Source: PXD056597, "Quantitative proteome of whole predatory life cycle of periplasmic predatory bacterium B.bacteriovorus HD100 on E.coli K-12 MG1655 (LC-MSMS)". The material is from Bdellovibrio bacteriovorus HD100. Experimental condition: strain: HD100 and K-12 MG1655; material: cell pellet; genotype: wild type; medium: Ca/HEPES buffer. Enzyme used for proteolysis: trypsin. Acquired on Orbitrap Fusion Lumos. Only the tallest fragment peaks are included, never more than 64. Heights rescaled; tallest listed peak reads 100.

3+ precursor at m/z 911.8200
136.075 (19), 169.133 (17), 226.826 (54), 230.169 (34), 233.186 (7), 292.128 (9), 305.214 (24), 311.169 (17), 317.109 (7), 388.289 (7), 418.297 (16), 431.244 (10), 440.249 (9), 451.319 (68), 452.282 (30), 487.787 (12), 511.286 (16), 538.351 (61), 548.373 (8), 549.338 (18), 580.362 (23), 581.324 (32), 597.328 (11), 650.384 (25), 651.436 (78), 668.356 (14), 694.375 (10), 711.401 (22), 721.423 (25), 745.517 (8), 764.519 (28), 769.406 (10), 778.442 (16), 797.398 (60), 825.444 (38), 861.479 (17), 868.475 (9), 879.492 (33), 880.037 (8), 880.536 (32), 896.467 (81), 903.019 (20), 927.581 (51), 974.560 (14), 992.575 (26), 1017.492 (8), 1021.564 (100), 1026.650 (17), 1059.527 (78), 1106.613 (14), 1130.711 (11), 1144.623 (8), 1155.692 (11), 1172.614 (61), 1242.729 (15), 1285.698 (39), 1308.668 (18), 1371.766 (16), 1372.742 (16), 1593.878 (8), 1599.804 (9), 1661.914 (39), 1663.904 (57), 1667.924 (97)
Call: [TMTpro]-LMTAGTLNSDYQIPVNMEK[TMTpro] (99%)
Modified residues: a TMTpro tag on the N-terminus and a TMTpro tag on K19
Bonds covered: 15 of 18
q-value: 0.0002
Protein: EcxA zinc-binding domain-containing protein (Bd3137, Q6MIL8)
Residues: 268-286
Precursor neutral mass: 2732.438 Da
Annotated peaks: y1 +K[TMTpro] (451.319), y2 +E (580.362), y3 +M (711.401), y4 +N (825.444), y6 +PV (1021.564), y6^2 (511.286), b1 +[TMTpro]-L (418.297), b2 +M (549.338), b3 +T (650.384), b4 +A (721.423), b5 +G (778.442), b6 +T (879.492), b7 +L (992.575), b8 +N (1106.613), b10 +SD (1308.668), b12 +YQ (1599.804), y3-NH3 (694.375), b6-H2O (861.479), b7-H2O (974.560), PVN internal (311.169), NSD internal (317.109), imm(Y) (136.075), cleaved tag (305.214)
Probable second peptide in the scan: [TMTpro]-FESEVYILSK[TMTpro] (2+, m/z 912.03): y2 (538.351), b2 (581.324), y3 (651.436), b3 (668.356), y4 (764.519), b4 (797.398), b5 (896.467), y5 (927.581), y6 (1026.650), b6 (1059.527), y7 (1155.692), b7 (1172.614), y8 (1242.729), b8 (1285.698), y9 (1371.766)